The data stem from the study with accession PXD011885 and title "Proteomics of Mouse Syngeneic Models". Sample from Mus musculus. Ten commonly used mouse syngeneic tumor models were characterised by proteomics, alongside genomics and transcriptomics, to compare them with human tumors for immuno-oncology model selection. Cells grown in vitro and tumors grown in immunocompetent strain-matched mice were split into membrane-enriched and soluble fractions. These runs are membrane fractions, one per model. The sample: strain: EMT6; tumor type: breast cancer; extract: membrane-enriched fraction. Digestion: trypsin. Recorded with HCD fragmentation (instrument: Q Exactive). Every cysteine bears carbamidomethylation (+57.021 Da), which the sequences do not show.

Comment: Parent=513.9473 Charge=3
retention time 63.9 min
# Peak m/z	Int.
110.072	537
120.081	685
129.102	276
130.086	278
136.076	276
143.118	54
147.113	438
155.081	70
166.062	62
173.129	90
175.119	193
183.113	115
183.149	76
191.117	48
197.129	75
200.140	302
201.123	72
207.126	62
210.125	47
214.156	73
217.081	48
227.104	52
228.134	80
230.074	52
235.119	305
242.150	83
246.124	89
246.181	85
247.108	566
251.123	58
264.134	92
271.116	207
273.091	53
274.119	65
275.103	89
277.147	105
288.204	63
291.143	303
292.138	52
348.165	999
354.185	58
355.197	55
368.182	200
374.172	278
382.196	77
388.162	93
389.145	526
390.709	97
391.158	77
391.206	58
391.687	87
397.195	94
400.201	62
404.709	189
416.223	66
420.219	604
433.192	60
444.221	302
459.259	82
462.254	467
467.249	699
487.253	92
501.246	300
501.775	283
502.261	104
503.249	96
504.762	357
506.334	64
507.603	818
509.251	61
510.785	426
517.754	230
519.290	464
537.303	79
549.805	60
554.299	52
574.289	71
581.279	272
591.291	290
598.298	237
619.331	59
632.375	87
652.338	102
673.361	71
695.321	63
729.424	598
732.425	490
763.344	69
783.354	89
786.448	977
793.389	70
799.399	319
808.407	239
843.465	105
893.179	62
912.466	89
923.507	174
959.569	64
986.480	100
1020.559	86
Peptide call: RDTAHNLPEFIVK [very high]
Monoisotopic mass: 1538.8205 Da
Mass error: -0.3 ppm
Cleavages seen: 8 of 12
Observed mass: 1538.820 Da
Labelled peaks: 110.072 -> immonium H | 120.081 -> immonium F | 129.102 -> y1-H2O | 130.086 -> y1-NH3 | 147.113 -> y1 | 246.181 -> y2 | 291.143 -> b5 2+ | 348.165 -> b6 2+ | 374.172 -> int. PEF | 404.709 -> b7 2+ | 416.223 -> a4 | 444.221 -> b4 | 487.253 -> int. LPEF | 506.334 -> y4 | 517.754 -> b9 2+ | 581.279 -> b5 | 591.291 -> b10 2+ | 695.321 -> b6 | 732.425 -> y6 | 808.407 -> b7